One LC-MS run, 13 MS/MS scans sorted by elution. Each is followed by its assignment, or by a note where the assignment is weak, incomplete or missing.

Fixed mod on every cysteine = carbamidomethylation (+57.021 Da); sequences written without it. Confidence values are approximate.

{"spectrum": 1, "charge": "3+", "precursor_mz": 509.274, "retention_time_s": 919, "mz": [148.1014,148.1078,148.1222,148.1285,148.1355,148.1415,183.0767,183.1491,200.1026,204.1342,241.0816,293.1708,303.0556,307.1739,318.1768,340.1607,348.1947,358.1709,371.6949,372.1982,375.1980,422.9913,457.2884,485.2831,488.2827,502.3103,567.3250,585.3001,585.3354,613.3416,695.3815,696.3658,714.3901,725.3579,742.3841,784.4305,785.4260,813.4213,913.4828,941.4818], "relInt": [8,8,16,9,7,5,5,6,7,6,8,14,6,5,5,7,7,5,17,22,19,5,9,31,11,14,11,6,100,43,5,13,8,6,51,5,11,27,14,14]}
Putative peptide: not identified

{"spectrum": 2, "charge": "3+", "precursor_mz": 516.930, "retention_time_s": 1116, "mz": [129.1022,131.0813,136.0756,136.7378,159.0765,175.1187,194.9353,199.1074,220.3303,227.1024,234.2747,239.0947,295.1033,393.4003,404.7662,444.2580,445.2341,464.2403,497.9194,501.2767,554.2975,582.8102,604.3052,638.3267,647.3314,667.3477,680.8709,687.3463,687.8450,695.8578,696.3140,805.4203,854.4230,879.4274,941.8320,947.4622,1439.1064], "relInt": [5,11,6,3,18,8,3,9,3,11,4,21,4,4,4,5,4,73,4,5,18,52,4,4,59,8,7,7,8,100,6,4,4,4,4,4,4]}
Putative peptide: unidentified

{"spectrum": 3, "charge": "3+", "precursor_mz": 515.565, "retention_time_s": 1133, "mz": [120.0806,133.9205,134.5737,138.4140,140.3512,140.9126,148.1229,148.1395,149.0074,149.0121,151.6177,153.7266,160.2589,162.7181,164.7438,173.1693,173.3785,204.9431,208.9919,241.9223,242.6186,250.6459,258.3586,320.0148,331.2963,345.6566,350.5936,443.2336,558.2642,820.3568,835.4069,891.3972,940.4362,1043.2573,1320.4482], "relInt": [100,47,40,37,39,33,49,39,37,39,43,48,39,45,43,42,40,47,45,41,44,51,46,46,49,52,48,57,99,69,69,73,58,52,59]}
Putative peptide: GWRM[+15.9949]CITGCPYK - less likely, 25%
Peak annotations: 820.3568 = b6

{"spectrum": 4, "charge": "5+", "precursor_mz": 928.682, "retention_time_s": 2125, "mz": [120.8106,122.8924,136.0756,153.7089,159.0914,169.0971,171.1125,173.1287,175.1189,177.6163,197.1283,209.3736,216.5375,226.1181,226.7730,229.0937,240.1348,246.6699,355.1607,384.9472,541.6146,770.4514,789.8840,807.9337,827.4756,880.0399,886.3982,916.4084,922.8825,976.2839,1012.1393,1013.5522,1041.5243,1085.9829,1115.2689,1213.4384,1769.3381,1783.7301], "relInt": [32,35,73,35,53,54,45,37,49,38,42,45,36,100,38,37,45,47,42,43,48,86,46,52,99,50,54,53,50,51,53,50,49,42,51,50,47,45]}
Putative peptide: no peptide assigned

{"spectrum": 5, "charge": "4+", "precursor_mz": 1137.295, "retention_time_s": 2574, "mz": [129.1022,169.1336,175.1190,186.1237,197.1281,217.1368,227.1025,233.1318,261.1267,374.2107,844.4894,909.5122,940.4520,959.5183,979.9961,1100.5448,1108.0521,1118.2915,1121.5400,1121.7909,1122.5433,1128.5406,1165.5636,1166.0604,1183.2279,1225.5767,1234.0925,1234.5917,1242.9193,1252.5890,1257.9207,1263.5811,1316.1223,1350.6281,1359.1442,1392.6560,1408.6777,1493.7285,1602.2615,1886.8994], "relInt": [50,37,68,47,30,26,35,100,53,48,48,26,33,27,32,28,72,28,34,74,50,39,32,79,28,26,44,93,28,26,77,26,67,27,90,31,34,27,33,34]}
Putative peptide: M[+15.9949]ILTDGKPEIDDDTGLVSYHDQQGNAMQINRDDVSQIIER - highly likely, 90%
PTMs: oxidation on M1; Calculated monoisotopic mass: 4545.1388 Da; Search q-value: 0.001; Protein: Uncharacterized lipoprotein YgdR (ygdR, P65296); Protein positions: 33-72; Organism: Escherichia coli
Peak annotations: 175.1190 = y1; 186.1237 = int GK; 197.1281 = b2-CH4SO; 227.1025 = int PE; 233.1318 = a2; 261.1267 = b2; 374.2107 = b3; 844.4894 = y7; 959.5183 = y8; 979.9961 = y17++; 1108.0521 = y19++; 1165.5636 = y20++; 1166.0604 = y20++ M+1; 1225.5767 = y32+++; 1234.0925 = y21++; 1234.5917 = y21++ M+1; 1257.9207 = y33+++; 1350.6281 = y23-NH3++; 1359.1442 = y23++; 1408.6777 = y24++; 1493.7285 = y26++

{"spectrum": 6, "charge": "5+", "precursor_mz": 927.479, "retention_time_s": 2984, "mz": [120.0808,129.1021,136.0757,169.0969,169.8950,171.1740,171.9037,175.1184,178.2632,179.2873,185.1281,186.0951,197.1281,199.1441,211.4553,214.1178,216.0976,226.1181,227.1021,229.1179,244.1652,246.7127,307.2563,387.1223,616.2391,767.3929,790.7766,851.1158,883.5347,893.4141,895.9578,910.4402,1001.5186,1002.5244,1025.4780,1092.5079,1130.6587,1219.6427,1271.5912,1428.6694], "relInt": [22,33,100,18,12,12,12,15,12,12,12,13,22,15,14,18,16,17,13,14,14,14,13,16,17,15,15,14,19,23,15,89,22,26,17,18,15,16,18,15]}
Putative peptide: no peptide assigned

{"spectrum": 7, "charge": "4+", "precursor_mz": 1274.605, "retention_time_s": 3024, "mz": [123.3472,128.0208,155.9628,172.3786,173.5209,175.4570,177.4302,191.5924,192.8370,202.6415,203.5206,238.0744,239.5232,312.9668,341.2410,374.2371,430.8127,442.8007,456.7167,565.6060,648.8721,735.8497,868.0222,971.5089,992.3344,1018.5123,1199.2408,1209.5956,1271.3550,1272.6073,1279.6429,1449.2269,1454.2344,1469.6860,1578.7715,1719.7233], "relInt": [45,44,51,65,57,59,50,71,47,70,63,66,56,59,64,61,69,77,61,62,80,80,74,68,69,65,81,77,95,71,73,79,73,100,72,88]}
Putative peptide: not identified

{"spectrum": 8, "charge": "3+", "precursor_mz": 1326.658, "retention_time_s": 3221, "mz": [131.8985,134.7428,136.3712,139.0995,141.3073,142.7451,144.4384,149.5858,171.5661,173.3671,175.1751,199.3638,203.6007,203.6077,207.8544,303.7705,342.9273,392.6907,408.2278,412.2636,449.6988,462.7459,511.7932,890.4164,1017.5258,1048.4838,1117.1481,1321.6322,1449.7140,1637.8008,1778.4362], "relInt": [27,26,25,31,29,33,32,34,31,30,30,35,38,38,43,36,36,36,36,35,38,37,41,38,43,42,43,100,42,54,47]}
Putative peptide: unknown

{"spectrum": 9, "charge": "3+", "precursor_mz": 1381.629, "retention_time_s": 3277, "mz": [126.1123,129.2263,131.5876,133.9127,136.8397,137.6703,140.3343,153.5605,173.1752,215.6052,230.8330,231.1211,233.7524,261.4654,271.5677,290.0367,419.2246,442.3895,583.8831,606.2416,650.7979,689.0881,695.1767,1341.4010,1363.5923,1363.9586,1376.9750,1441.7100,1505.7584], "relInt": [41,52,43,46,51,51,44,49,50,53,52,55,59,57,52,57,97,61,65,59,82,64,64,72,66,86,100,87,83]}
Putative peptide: no confident match

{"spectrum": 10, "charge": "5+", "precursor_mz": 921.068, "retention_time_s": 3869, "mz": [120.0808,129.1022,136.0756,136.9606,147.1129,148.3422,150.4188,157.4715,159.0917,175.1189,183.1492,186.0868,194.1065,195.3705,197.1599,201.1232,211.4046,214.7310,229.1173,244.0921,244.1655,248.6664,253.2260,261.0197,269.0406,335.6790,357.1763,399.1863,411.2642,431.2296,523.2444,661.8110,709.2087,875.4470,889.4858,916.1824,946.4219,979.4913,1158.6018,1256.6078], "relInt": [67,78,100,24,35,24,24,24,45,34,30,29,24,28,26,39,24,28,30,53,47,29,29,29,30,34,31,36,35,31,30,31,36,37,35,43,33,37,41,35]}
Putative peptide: unknown

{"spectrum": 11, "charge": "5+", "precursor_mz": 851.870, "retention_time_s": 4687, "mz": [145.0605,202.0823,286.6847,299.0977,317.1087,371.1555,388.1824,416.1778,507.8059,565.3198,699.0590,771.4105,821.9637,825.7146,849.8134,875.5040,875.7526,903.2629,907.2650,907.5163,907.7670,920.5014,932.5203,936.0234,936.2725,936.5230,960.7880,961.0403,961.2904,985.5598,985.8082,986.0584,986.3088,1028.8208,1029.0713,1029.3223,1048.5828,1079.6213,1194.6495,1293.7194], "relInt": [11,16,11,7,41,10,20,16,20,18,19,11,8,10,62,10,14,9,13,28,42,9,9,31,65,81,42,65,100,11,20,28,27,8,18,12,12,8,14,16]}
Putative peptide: SGGDVVDQVVRPTGLLDPIIEVRPVATQVDDLLSEIRQR - highly likely, 90%
PTMs: none; Calculated monoisotopic mass: 4254.2972 Da; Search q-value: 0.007; Protein: UvrABC system protein B (uvrB, P0A8F9); Protein positions: 404-442; Organism: Escherichia coli
Peak annotations: 145.0605 = b2; 202.0823 = b3; 286.6847 = y4++; 299.0977 = b4-H2O; 317.1087 = b4; 388.1824 = a5; 416.1778 = b5; 507.8059 = y8++; 565.3198 = y9++; 699.0590 = y18+++; 771.4105 = y6-NH3; 849.8134 = y22+++; 920.5014 = y16++; 1048.5828 = y28+++

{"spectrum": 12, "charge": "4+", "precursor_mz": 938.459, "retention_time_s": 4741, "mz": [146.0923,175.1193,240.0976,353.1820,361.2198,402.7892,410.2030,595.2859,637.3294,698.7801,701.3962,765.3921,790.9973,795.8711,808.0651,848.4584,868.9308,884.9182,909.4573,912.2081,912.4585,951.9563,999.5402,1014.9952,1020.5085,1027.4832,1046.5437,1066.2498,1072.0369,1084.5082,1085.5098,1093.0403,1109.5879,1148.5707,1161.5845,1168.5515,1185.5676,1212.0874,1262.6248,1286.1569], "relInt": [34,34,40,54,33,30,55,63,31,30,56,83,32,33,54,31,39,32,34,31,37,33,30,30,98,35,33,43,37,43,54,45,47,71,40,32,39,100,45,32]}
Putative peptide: QQLGLDQPLYHQFWHYISNAVQGDFGLSM[+15.9949]VSR - about even, 60%
Peak annotations: 175.1193 = y1; 240.0976 = b2-NH3; 353.1820 = b3-NH3; 361.2198 = y3; 410.2030 = b4-NH3; 595.2859 = y5; 637.3294 = b6-H2O; 701.3962 = y7-CH4SO; 765.3921 = y7; 848.4584 = y8-CH4SO; 868.9308 = b14-H2O++; 912.4585 = y8; 1020.5085 = y10-CH4SO; 1027.4832 = y9; 1084.5082 = y10; 1085.5098 = y10 M+1; 1148.5707 = y11-CH4SO; 1212.0874 = b20-NH3++

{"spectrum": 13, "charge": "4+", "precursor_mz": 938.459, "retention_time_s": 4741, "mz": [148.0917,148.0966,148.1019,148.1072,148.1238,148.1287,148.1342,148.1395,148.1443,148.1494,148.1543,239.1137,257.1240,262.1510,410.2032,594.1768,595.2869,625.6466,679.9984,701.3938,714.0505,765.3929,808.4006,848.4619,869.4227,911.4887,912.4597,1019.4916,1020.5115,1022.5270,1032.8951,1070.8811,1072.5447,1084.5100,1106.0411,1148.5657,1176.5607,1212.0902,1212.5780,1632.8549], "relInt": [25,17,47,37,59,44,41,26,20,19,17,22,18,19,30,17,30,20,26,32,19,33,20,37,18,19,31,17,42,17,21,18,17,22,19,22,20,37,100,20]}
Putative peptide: QQLGLDQPLYHQFWHYISNAVQGDFGLSM[+15.9949]VSR - about even, 60%
Peak annotations: 239.1137 = b2-H2O; 257.1240 = b2; 262.1510 = y2; 410.2032 = b4-NH3; 595.2869 = y5; 701.3938 = y7-CH4SO; 765.3929 = y7; 848.4619 = y8-CH4SO; 869.4227 = b14-NH3++; 912.4597 = y8; 1019.4916 = b16-NH3++; 1020.5115 = y10-CH4SO; 1084.5100 = y10; 1148.5657 = y11-CH4SO; 1176.5607 = b19-NH3++; 1212.0902 = b20-NH3++; 1212.5780 = y11

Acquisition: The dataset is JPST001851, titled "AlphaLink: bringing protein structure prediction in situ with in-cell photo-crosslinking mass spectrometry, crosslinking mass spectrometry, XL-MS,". Sample species: Escherichia coli. Escherichia coli K12 cells were grown with the photo-reactive amino acid photo-leucine and UV crosslinked in vivo; the membrane fraction was digested and crosslinked peptides enriched by strong cation exchange and size-exclusion chromatography. The crosslinks serve as distance restraints for AlphaLink, a modified AlphaFold2 that integrates experimental contacts into structure prediction. Sample details: run type: fraction series; strain: K12; material: cells; treatment: photo-leucine labelling and in-cell UV crosslinking; dose: 0.75 mM photo-leucine; time: 22 h growth; medium: M9 minimal medium with 0.2% glucose; extract: membrane fraction, crosslinked peptides enriched by SCX and SEC; fraction: SCX18_SEC6. Proteins were digested with trypsin. MS/MS acquired on Orbitrap Fusion Lumos.